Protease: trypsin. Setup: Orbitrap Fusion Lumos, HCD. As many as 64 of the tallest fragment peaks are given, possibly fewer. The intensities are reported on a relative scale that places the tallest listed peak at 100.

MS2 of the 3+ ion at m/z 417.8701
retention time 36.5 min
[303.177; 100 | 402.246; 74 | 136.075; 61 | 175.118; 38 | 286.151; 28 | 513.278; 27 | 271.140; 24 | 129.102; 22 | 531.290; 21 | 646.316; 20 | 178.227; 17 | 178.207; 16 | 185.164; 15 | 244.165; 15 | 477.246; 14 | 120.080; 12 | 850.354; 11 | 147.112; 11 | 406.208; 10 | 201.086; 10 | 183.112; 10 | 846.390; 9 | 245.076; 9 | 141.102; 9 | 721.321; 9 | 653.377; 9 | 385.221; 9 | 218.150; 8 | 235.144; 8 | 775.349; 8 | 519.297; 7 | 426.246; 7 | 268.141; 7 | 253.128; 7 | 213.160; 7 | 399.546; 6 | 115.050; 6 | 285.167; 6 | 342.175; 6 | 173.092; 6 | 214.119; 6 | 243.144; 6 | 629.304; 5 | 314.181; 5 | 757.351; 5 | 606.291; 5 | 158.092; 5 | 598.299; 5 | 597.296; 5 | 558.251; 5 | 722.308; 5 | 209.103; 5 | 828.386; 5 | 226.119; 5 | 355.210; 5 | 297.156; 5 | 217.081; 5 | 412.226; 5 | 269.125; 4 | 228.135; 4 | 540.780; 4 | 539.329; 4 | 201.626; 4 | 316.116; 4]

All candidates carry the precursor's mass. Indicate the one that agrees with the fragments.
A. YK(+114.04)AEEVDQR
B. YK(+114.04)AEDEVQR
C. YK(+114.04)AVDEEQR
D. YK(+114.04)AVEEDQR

Option B. b and y ions matched: 8 for A, 13 for B, 6 for C and 6 for D.

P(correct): 98%
Assigned peaks:
175.118 y1
303.177 y2
402.246 y3
201.626 y3^2
531.290 y4
646.316 y5
775.349 y6
846.390 y7
406.208 b2
477.246 b3
606.291 b4
721.321 b5
850.354 b6
158.092 y1-NH3
285.167 y2-H2O
286.151 y2-NH3
385.221 y3-NH3
513.278 y4-H2O
757.351 y6-H2O
828.386 y7-H2O
173.092 int. AE-CO
201.086 int. AE
217.081 int. ED-CO
228.135 int. VQ
245.076 int. ED
314.181 int. K(+114.04)A
316.116 int. AED
558.251 int. K(+114.04)AED
136.075 immonium Y